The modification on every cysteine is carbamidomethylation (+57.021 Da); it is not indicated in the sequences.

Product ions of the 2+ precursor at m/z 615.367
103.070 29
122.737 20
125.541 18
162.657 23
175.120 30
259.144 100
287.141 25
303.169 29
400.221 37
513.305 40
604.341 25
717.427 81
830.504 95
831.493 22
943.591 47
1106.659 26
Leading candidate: (+26.02)-PYLLISTQIR (85%)
Modifications: an acetaldehyde adduct on the N-terminus
Intensity explained: 78%
Bond coverage: 6 of 9
Protein: GTP cyclohydrolase 1 feedback regulatory protein (GCHFR, P30047)
Location: 2-11
Taxon: Homo sapiens
Precursor neutral mass: 1228.719 Da
Ion assignments:
175.120,y1
259.144,a2
287.141,b2
400.221,b3
513.305,b4
604.341,y5
717.427,y6
830.504,y7
943.591,y8
1106.659,y9

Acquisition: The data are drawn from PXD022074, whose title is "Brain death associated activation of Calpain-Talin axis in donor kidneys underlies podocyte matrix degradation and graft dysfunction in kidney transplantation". The material is from Homo sapiens. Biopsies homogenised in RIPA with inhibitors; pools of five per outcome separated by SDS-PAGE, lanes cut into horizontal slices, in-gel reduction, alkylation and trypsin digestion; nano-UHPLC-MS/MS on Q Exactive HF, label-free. Sample conditions: run type: fraction series; material: kidney cortex biopsy, pooled; fraction: gel slice 24. Digested with trypsin. Instrument for these spectra: Q Exactive HF.